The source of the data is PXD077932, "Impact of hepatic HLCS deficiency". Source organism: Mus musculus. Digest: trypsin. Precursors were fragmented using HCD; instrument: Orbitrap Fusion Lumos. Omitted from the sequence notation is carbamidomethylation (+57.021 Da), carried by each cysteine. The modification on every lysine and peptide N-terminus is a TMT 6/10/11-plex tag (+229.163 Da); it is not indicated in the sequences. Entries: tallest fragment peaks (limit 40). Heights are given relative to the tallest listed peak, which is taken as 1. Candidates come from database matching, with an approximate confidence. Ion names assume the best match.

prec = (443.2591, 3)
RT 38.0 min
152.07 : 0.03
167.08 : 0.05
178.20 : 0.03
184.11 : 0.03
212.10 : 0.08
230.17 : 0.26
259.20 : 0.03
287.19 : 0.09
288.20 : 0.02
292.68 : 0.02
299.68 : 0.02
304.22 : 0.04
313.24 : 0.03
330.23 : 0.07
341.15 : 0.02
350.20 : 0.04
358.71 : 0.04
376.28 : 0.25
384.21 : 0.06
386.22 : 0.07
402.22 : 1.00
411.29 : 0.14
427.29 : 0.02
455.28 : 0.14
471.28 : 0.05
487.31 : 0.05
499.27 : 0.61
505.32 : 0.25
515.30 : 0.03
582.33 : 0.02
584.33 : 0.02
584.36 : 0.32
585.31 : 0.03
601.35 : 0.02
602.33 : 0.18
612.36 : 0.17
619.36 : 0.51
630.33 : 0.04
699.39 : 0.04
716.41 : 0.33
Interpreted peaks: y(1)+ (376.28), y(2)+ (505.32), y(3)+ (619.36), y(4)+ (716.41), y(4)++ (358.71), b(1)+ (287.19), b(2)+ (402.22), b(3)+ (499.27), b(4)+ (612.36), y(2)-H2O+ (487.31), y(3)-H2O+ (601.35), y(3)-NH3+ (602.33), y(4)-NH3+ (699.39), y(4)-NH3++ (350.20), b(2)-H2O+ (384.21), a(1)+ (259.20), a(3)+ (471.28), a(4)+ (584.36), int PN-CO (184.11), int PN (212.10), int PNE (341.15), cleaved tag (230.17)
Likeliest peptide: GDPIPNEK [0.99]
Mods: only the fixed ones
Monoisotopic mass: 1326.7549 Da
Precursor mass error: +0.4 ppm
Bonds covered: 7 of 7
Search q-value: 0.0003
Stretches of unproven order: none